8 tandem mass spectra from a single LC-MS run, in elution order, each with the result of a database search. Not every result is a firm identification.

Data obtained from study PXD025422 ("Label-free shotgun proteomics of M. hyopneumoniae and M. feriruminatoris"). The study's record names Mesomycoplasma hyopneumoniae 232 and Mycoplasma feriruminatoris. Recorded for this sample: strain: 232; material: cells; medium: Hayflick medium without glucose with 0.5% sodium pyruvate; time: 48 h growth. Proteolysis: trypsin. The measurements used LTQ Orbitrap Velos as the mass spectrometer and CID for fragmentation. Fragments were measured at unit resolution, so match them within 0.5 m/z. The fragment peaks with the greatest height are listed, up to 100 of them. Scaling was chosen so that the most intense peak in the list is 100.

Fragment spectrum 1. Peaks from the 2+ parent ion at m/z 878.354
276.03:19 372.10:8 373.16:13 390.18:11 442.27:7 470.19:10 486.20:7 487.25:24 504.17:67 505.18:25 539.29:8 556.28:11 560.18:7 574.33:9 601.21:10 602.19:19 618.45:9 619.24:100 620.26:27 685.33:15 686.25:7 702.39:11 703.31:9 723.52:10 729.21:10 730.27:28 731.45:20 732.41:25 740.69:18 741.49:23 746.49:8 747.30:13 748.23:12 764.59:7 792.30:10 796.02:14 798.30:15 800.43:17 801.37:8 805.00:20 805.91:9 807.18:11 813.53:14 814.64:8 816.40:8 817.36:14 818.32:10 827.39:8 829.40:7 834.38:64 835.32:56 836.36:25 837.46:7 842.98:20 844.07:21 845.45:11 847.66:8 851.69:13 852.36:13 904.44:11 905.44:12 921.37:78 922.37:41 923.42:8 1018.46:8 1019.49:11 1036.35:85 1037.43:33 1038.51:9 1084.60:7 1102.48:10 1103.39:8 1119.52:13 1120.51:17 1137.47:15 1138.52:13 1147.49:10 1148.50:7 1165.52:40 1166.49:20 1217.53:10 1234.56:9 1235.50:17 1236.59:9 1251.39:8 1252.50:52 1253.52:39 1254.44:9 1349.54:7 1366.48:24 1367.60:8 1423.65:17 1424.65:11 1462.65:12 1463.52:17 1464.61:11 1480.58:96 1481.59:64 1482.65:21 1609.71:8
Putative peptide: FQGGNSEDSSQNN(deam)QDK
Estimated confidence: 65%
Alternatives: FQGGNSEDSSQNNQ(deam)DK (prob. 30%)
Organism: Mesomycoplasma hyopneumoniae
Measured neutral mass: 1754.693 Da
Ions assigned for the first candidate: 276.03 = b2, 372.10 = b4-H2O, 373.16 = b4-NH3 or y3-NH3, 390.18 = b4 or y3, 486.20 = b5-H2O, 487.25 = b5-NH3 or y4-H2O, 504.17 = b5, 505.18 = y4, 574.33 = b6-NH3 or y10-H2O++, 601.21 = y5-H2O, 602.19 = y5-NH3, 619.24 = y5, 620.26 = y5 isotope, 730.27 = y6-NH3, 747.30 = y6, 805.00 = y15++, 816.40 = y7-H2O, 817.36 = b8-H2O or y7-NH3, 834.38 = y7, 921.37 = y8, 1036.35 = y9, 1037.43 = y9 isotope, 1137.47 = b11, 1138.52 = b11 isotope, 1165.52 = y10, 1166.49 = y10 isotope, 1251.39 = b12, 1252.50 = y11, 1253.52 = y11 isotope, 1366.48 = y12 or b13, 1423.65 = y13, 1424.65 = y13 isotope, 1463.52 = y14-NH3, 1464.61 = y14-NH3 isotope, 1480.58 = y14, 1481.59 = y14 isotope, 1609.71 = b15

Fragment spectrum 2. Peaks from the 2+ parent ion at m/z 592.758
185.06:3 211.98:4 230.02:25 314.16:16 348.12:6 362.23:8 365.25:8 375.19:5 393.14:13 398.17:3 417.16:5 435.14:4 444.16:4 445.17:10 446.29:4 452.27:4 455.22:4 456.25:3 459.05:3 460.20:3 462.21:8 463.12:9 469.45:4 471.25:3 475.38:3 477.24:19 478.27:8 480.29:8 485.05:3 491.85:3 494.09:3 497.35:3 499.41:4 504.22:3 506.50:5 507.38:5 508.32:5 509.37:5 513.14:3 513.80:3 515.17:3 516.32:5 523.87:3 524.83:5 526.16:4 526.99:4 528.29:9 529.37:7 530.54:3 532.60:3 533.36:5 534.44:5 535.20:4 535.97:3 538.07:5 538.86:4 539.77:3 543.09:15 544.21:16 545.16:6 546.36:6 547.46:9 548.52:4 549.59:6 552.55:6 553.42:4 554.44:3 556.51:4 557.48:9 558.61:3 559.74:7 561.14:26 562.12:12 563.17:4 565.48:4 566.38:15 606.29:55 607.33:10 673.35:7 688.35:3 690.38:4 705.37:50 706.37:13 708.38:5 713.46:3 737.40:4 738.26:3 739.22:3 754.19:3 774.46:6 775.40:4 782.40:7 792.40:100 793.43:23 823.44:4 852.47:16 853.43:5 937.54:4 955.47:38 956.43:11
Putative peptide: N(deam)NYSVEDSQK
Estimated confidence: 75%
Alternatives: NN(deam)YSVEDSQK (prob. 25%)
Organism: Mesomycoplasma hyopneumoniae
Measured neutral mass: 1183.501 Da
Ions assigned for the first candidate: 230.02 = b2, 362.23 = y3, 365.25 = a3, 375.19 = b3-H2O, 393.14 = b3, 452.27 = a4, 462.21 = b4-H2O, 463.12 = b4-NH3, 477.24 = y4, 480.29 = b4, 606.29 = y5, 607.33 = y5 isotope, 688.35 = y6-NH3, 690.38 = b6-H2O, 705.37 = y6, 706.37 = y6 isotope, 708.38 = b6, 792.40 = y7, 793.43 = y7 isotope, 955.47 = y8, 956.43 = y8 isotope

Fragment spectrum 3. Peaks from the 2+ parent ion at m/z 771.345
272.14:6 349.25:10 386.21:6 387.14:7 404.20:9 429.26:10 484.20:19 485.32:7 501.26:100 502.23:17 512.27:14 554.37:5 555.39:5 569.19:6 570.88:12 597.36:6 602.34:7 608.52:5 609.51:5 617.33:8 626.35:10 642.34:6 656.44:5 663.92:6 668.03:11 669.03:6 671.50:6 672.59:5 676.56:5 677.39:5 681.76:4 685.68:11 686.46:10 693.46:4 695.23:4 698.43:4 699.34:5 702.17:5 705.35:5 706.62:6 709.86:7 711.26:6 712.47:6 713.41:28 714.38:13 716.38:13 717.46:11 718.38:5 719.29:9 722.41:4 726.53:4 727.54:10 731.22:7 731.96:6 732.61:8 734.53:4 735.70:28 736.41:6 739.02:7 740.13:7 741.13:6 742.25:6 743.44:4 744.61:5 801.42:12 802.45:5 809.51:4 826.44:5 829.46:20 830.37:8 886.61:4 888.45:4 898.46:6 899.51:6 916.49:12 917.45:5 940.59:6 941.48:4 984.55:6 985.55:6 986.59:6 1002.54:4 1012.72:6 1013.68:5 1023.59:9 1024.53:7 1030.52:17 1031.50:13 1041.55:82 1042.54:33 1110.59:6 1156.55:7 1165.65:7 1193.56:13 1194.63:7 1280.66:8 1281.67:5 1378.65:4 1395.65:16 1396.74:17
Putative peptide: RDNN(deam)TNLSNYSDK
Estimated confidence: 98%
Alternatives: n/a
Theoretical neutral mass: 1540.6754 Da
Organism: Mesomycoplasma hyopneumoniae
Measured neutral mass: 1540.675 Da
Ions assigned: 272.14 = b2, 349.25 = y3, 386.21 = b3, 484.20 = b4-NH3, 485.32 = b4-NH3 isotope, 501.26 = b4, 502.23 = b4 isotope, 512.27 = y4, 602.34 = b5, 626.35 = y5, 699.34 = b6-NH3, 713.41 = y6, 714.38 = y6 isotope, 716.38 = b6, 801.42 = a7, 809.51 = y7-NH3, 826.44 = y7, 829.46 = b7, 830.37 = b7 isotope, 888.45 = a8, 898.46 = b8-H2O, 899.51 = b8-NH3, 916.49 = b8, 917.45 = b8 isotope, 940.59 = y8, 941.48 = y8 isotope, 1002.54 = a9, 1023.59 = y9-H2O, 1030.52 = b9, 1031.50 = b9 isotope, 1041.55 = y9, 1042.54 = y9 isotope, 1156.55 = y10, 1193.56 = b10, 1194.63 = b10 isotope, 1280.66 = b11, 1281.67 = b11 isotope, 1378.65 = b12-NH3, 1395.65 = b12, 1396.74 = b12 isotope

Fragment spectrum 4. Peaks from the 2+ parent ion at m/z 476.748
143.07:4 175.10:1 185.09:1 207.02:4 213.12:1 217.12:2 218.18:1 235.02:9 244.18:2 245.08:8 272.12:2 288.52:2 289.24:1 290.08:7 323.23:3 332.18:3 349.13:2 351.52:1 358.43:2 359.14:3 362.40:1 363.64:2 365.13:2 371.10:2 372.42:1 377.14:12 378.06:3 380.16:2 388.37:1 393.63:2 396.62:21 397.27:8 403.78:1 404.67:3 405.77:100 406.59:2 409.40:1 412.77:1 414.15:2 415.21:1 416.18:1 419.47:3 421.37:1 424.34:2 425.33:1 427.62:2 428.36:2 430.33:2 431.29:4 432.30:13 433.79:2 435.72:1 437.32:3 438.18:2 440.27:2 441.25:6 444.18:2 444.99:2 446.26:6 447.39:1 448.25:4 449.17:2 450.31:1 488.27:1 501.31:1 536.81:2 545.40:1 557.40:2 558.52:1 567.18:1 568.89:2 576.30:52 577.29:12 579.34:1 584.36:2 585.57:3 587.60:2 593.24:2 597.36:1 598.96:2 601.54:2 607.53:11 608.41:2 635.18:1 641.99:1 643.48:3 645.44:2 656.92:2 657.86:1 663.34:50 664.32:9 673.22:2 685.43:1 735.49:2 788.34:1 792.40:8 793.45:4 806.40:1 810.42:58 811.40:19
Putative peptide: AAFSPNFAK
Estimated confidence: 99%
Alternatives: n/a
Theoretical neutral mass: 951.4814 Da
Organism: Mesomycoplasma hyopneumoniae
Measured neutral mass: 951.481 Da
Ions assigned: 143.07 = b2, 290.08 = b3, 332.18 = y6++, 349.13 = a4, 359.14 = b4-H2O, 377.14 = b4, 378.06 = b4 isotope, 396.62 = y7-H2O++, 405.77 = y7++, 432.30 = y8-H2O++, 441.25 = y8++, 446.26 = a5, 576.30 = y5, 577.29 = y5 isotope, 663.34 = y6, 664.32 = y6 isotope, 792.40 = y7-H2O, 810.42 = y7, 811.40 = y7 isotope

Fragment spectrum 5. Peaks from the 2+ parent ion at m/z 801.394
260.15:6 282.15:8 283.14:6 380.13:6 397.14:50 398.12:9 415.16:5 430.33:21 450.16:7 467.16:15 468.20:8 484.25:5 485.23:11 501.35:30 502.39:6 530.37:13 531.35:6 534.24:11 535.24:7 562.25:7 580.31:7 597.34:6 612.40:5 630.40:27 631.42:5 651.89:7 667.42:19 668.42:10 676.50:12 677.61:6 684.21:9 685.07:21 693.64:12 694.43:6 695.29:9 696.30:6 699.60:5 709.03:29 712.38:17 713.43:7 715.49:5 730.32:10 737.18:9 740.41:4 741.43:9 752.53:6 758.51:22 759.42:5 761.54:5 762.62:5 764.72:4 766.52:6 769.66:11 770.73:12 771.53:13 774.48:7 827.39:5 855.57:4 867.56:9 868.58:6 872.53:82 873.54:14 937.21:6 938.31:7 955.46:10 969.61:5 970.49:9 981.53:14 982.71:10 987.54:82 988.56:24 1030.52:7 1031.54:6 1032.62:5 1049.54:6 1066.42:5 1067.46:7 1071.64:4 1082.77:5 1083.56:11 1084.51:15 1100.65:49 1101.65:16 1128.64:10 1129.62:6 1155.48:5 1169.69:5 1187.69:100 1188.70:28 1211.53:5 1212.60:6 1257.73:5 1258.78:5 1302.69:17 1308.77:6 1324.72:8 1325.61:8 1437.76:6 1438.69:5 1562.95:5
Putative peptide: QGNN(deam)SLDNQEAGLLK
Estimated confidence: 95%
Alternatives: n/a
Theoretical neutral mass: 1600.7693 Da
Organism: Mesomycoplasma hyopneumoniae
Measured neutral mass: 1600.773 Da
Ions assigned: 260.15 = y2, 282.15 = b3-H2O, 397.14 = b4-H2O, 415.16 = b4, 430.33 = y4, 484.25 = b5-H2O, 485.23 = b5-NH3, 501.35 = y5, 502.39 = y5 isotope, 597.34 = b6-H2O, 612.40 = y6-H2O, 630.40 = y6, 631.42 = y6 isotope, 651.89 = y12++, 709.03 = y13++, 712.38 = b7-H2O, 730.32 = b7, 740.41 = y7-H2O, 741.43 = y7-NH3, 758.51 = y7, 759.42 = y7 isotope, 827.39 = b8-NH3, 855.57 = y8-NH3, 872.53 = y8, 873.54 = y8 isotope, 955.46 = b9-NH3, 969.61 = y9-H2O, 970.49 = y9-NH3, 987.54 = y9, 988.56 = y9 isotope, 1083.56 = y10-NH3 or b10-H2O, 1084.51 = b10-NH3, 1100.65 = y10, 1101.65 = y10 isotope, 1155.48 = b11-NH3, 1169.69 = y11-H2O, 1187.69 = y11, 1188.70 = y11 isotope, 1211.53 = b12-H2O, 1212.60 = b12-NH3, 1302.69 = y12, 1324.72 = b13-H2O, 1437.76 = b14-H2O

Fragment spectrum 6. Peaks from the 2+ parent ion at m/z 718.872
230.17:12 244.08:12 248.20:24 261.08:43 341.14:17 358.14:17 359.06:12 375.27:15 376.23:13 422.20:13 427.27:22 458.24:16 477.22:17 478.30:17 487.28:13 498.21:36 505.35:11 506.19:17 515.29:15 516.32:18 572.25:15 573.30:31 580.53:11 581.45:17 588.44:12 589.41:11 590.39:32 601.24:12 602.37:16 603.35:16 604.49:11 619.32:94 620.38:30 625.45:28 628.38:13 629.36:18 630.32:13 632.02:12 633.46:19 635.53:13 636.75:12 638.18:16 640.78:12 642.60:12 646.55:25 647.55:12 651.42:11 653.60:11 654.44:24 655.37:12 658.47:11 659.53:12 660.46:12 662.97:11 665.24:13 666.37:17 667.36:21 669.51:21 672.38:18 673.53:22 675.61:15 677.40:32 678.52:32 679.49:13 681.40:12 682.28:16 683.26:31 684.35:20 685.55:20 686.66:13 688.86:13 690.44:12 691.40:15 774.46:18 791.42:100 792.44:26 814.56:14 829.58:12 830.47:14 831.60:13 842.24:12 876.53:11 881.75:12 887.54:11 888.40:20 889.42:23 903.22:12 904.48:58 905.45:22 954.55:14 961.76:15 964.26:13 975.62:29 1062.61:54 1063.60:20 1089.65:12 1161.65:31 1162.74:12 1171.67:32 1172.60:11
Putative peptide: QFVSAINSINN(deam)TK
Estimated confidence: 90%
Alternatives: QFVSAINSIN(deam)NTK (prob. 10%)
Theoretical neutral mass: 1435.7307 Da
Organism: Mesomycoplasma hyopneumoniae
Measured neutral mass: 1435.729 Da
Ions assigned for the first candidate: 230.17 = y2-H2O, 248.20 = y2 or a2, 358.14 = b3-NH3, 375.27 = b3, 477.22 = y4, 505.35 = a5, 515.29 = b5-H2O, 516.32 = b5-NH3, 573.30 = y5-NH3, 590.39 = y5, 628.38 = b6-H2O, 629.36 = b6-NH3, 677.40 = y6, 791.42 = y7, 792.44 = y7 isotope, 830.47 = b8-NH3, 887.54 = y8-NH3, 904.48 = y8, 905.45 = y8 isotope, 975.62 = y9, 1062.61 = y10, 1063.60 = y10 isotope, 1161.65 = y11, 1162.74 = y11 isotope, 1171.67 = b11-H2O

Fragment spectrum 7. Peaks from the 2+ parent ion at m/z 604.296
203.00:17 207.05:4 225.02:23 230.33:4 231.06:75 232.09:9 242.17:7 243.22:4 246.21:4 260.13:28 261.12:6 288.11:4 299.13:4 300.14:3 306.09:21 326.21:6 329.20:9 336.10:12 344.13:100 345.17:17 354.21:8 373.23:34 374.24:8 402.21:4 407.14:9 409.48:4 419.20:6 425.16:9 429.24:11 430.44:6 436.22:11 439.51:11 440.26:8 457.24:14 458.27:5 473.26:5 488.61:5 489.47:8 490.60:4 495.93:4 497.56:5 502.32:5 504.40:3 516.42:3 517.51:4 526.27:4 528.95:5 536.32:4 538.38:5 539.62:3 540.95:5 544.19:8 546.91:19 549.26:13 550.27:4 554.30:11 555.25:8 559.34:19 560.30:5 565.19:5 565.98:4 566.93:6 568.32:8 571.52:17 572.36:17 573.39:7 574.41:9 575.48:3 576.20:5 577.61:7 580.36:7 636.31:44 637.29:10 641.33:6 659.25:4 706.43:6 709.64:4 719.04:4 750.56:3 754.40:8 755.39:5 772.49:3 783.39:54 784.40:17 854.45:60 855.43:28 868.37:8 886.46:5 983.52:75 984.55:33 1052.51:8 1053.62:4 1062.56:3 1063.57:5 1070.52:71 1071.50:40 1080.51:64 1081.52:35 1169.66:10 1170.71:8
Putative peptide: HSEAFSINFR
Estimated confidence: 99%
Alternatives: n/a
Theoretical neutral mass: 1206.5782 Da
Organism: Bos taurus
Measured neutral mass: 1206.577 Da
Ions assigned: 207.05 = b2-H2O, 225.02 = b2, 326.21 = a3, 336.10 = b3-H2O, 354.21 = b3, 407.14 = b4-H2O, 425.16 = b4, 436.22 = y3, 544.19 = a5, 549.26 = y4, 550.27 = y4 isotope, 554.30 = b5-H2O, 572.36 = b5, 573.39 = b5 isotope, 636.31 = y5, 637.29 = y5 isotope, 641.33 = b6-H2O, 659.25 = b6, 754.40 = b7-H2O, 772.49 = b7, 783.39 = y6, 784.40 = y6 isotope, 854.45 = y7, 855.43 = y7 isotope, 868.37 = b8-H2O, 886.46 = b8, 983.52 = y8, 984.55 = y8 isotope, 1052.51 = y9-H2O, 1053.62 = y9-H2O isotope, 1070.52 = y9, 1071.50 = y9 isotope

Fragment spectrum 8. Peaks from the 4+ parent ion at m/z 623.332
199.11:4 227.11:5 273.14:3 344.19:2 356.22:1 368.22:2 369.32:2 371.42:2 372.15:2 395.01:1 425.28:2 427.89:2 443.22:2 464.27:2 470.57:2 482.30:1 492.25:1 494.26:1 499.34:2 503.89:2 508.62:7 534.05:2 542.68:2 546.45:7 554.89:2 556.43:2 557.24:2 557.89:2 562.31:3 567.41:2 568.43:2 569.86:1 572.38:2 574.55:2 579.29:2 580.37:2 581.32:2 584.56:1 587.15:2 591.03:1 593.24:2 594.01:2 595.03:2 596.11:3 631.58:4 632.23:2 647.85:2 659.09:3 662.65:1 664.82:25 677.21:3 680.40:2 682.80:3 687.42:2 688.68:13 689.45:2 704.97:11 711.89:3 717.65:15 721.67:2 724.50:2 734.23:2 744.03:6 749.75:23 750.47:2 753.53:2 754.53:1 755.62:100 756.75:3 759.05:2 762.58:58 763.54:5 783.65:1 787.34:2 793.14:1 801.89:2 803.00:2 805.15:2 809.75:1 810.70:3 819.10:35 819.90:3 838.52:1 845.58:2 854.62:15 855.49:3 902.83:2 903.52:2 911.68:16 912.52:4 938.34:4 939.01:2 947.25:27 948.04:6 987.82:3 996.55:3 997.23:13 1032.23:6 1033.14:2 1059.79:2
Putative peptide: LINSAVANAIN(deam)NHGFEHSNLIIK
Estimated confidence: 70%
Alternatives: LINSAVANAINN(deam)HGFEHSNLIIK (prob. 20%)
Organism: Mesomycoplasma hyopneumoniae
Measured neutral mass: 2489.299 Da
Ions assigned for the first candidate: 199.11 = a2, 227.11 = b2, 647.85 = y11++, 664.82 = y18+++, 688.68 = y19+++, 704.97 = y12++, 717.65 = y20+++, 749.75 = y21-H2O+++ or y21-NH3+++, 755.62 = y21+++, 762.58 = y13++, 819.10 = y14++, 854.62 = y15++ or b9, 911.68 = y16++, 947.25 = y17++, 996.55 = y18++, 1032.23 = y19++